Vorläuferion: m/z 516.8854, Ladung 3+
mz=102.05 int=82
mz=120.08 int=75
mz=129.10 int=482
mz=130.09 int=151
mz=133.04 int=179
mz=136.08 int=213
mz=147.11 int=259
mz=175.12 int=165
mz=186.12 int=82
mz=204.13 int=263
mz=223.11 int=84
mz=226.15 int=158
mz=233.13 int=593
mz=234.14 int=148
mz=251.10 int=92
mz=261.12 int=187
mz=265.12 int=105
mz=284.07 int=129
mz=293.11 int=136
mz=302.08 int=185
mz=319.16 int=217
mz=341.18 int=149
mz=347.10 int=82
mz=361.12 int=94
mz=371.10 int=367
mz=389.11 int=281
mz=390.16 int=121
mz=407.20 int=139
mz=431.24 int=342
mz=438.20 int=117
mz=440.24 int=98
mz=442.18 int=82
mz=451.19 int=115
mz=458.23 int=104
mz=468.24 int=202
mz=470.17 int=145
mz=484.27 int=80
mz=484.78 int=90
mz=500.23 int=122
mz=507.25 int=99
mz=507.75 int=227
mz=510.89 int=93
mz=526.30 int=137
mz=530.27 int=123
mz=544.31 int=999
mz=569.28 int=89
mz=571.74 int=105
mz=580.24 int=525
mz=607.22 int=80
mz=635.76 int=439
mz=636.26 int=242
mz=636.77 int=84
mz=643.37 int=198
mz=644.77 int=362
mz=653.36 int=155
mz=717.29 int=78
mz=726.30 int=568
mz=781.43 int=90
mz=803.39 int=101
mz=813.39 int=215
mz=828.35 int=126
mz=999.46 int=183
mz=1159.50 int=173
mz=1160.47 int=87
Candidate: PYEC(cam)GEC(cam)GKSFSK
ID confidence: very strong
Formula: C65H97N17O23S2; Calculated monoisotopic mass: 1547.6385 Da; Intensity explained: 53%; Order taken from the database: G8-K9, S10-F11
Marked peaks:
mz=102.05 int=82 assignment=Imm-E
mz=120.08 int=75 assignment=Imm-F
mz=129.10 int=482 assignment=y1-H2O
mz=130.09 int=151 assignment=y1-NH3
mz=133.04 int=179 assignment=Imm-C(cam)
mz=136.08 int=213 assignment=Imm-Y
mz=147.11 int=259 assignment=y1
mz=175.12 int=165 assignment=?
mz=186.12 int=82 assignment=int GK
mz=204.13 int=263 assignment=?
mz=223.11 int=84 assignment=?
mz=226.15 int=158 assignment=?
mz=233.13 int=593 assignment=a2
mz=234.14 int=148 assignment=y2
mz=251.10 int=92 assignment=?
mz=261.12 int=187 assignment=b2
mz=265.12 int=105 assignment=int YE-CO
mz=284.07 int=129 assignment=?
mz=293.11 int=136 assignment=int YE
mz=302.08 int=185 assignment=?
mz=319.16 int=217 assignment=?
mz=341.18 int=149 assignment=?
mz=347.10 int=82 assignment=int EC(cam)G
mz=361.12 int=94 assignment=?
mz=371.10 int=367 assignment=?
mz=389.11 int=281 assignment=?
mz=390.16 int=121 assignment=b3
mz=407.20 int=139 assignment=y7 2+
mz=431.24 int=342 assignment=?
mz=438.20 int=117 assignment=?
mz=440.24 int=98 assignment=?
mz=442.18 int=82 assignment=?
mz=451.19 int=115 assignment=?
mz=458.23 int=104 assignment=?
mz=468.24 int=202 assignment=y4
mz=470.17 int=145 assignment=?
mz=484.27 int=80 assignment=?
mz=484.78 int=90 assignment=?
mz=500.23 int=122 assignment=y9 2+
mz=507.25 int=99 assignment=?
mz=507.75 int=227 assignment=?
mz=510.89 int=93 assignment=precursor-H2O 3+
mz=526.30 int=137 assignment=?
mz=530.27 int=123 assignment=?
mz=544.31 int=999 assignment=?
mz=569.28 int=89 assignment=?
mz=571.74 int=105 assignment=y10-NH3 2+
mz=580.24 int=525 assignment=y10 2+
mz=607.22 int=80 assignment=b5
mz=635.76 int=439 assignment=y11-H2O 2+
mz=636.26 int=242 assignment=y11-NH3 2+
mz=636.77 int=84 assignment=?
mz=643.37 int=198 assignment=?
mz=644.77 int=362 assignment=y11 2+
mz=653.36 int=155 assignment=y6
mz=717.29 int=78 assignment=y12-H2O 2+
mz=726.30 int=568 assignment=y12 2+
mz=781.43 int=90 assignment=?
mz=803.39 int=101 assignment=?
mz=813.39 int=215 assignment=y7
mz=828.35 int=126 assignment=?
mz=999.46 int=183 assignment=y9
mz=1159.50 int=173 assignment=y10
mz=1160.47 int=87 assignment=?

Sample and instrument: These are HCD spectra. Source: synthetic peptides.